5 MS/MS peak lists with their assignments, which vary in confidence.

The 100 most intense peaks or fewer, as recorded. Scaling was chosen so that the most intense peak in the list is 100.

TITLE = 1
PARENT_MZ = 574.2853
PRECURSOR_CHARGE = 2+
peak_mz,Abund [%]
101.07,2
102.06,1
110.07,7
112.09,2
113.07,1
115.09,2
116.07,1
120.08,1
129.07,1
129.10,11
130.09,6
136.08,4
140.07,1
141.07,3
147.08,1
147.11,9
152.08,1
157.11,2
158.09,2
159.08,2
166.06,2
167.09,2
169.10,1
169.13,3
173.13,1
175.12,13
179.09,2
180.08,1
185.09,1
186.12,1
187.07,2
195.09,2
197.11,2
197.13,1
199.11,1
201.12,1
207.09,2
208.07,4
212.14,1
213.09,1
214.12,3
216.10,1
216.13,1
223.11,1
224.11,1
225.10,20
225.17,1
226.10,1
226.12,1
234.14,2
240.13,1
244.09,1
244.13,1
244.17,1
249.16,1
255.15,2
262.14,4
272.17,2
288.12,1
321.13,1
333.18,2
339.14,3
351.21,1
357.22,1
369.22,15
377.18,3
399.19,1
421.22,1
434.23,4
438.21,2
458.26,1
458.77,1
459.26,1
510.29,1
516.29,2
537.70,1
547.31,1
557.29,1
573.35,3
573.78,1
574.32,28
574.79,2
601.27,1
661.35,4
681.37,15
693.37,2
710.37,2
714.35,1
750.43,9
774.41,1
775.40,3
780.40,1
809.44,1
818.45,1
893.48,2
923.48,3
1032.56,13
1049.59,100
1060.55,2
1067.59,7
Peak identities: none
Best candidate: unknown

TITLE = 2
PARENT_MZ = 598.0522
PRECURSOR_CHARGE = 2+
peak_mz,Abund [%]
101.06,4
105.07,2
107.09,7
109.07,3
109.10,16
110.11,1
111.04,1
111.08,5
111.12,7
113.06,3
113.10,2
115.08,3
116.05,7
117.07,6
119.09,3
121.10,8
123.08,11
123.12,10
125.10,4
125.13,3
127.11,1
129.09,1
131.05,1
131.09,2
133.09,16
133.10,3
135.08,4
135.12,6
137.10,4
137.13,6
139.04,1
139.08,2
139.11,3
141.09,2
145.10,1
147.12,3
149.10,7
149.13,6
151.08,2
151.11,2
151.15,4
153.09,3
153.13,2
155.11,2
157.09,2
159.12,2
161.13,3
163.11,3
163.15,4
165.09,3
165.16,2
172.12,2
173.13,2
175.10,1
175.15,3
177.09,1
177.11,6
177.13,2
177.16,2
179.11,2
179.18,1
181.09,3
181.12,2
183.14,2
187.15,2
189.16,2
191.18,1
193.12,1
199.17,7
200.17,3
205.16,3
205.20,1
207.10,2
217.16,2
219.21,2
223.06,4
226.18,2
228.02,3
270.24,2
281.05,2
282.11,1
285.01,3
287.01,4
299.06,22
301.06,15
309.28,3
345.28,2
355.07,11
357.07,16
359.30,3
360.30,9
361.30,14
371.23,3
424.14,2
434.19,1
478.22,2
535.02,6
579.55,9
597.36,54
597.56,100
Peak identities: none
Best candidate: no peptide assigned

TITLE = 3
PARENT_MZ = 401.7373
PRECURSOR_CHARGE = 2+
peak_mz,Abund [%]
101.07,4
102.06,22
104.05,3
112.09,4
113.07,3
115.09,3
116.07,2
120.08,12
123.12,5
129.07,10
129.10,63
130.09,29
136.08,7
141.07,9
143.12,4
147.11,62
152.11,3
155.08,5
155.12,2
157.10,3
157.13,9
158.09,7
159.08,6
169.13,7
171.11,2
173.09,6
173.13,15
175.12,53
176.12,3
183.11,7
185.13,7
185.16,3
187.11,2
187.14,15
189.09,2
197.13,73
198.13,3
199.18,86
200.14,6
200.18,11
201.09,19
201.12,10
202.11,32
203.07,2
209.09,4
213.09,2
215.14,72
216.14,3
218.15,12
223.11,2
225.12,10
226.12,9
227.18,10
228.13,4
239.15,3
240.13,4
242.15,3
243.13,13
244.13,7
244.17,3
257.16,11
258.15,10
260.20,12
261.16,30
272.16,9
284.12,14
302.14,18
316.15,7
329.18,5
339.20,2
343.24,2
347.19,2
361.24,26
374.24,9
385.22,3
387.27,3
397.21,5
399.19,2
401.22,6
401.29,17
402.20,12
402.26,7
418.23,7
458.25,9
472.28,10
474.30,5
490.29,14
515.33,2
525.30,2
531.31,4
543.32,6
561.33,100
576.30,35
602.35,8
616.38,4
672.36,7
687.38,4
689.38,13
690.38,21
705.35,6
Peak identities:
147.11: y_1+ +K
218.15: y_2+ +A
347.19: y_3+ +E
418.23: y_4+ +A
531.31: y_5+ +L
602.35: y_6+ +A
689.38: y_7+ +S
201.12: b_2+ +LS
272.16: b_3+ +A
129.10: y_1-H2O+
130.09: y_1-NH3+
200.14: y_2-H2O+
329.18: y_3-H2O+
672.36: y_7-NH3+
183.11: b_2-H2O+
173.13: a_2+
244.17: a_3+
102.06: imm(E)
Best candidate: LSALAEAK
Estimated confidence: 95%
Other possibilities: none found
Chemical formula: C35H63N9O12
Cleavages seen: 7 of 7
Taxon: Homo sapiens

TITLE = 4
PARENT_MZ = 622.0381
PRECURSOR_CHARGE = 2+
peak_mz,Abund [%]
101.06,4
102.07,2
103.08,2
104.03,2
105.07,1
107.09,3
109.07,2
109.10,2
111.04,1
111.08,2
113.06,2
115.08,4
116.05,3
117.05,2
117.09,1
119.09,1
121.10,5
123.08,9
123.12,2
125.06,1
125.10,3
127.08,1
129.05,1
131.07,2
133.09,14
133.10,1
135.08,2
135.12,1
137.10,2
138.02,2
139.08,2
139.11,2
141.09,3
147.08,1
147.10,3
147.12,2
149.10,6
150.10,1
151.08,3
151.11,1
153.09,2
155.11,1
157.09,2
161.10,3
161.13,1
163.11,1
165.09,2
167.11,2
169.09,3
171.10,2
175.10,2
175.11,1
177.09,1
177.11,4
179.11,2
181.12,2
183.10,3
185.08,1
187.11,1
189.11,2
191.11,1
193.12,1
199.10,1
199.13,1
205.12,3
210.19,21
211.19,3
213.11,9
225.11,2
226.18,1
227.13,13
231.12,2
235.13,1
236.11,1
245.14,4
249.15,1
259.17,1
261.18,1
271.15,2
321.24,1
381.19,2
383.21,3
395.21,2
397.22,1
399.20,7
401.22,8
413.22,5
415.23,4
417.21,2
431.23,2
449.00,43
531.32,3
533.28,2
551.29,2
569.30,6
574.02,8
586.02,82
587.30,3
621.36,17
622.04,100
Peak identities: none
Best candidate: not identified

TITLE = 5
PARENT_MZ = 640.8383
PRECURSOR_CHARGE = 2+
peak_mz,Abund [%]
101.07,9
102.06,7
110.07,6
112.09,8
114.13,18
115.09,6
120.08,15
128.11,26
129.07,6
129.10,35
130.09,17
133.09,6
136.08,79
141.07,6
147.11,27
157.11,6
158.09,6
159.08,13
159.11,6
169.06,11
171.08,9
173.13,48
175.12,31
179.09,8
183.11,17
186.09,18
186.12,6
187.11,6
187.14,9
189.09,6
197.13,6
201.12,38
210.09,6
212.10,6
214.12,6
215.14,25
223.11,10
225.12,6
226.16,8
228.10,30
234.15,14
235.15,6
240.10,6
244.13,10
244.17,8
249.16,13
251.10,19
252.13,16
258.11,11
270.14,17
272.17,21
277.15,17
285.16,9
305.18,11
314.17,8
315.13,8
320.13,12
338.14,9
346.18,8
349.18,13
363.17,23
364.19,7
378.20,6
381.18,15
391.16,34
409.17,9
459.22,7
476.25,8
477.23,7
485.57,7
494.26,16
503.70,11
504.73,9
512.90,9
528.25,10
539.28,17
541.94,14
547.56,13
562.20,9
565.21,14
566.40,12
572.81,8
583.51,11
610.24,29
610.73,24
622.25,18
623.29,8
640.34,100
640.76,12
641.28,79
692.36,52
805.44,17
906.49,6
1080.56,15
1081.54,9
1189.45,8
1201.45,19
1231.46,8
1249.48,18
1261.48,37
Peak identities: none
Best candidate: no peptide assigned

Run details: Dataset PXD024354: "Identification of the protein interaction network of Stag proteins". Sample from Homo sapiens. The proteins were cleaved with trypsin. Acquired on Q Exactive. The peak lists were processed by MaxQuant, which moves fragments of known charge to their 1+ m/z.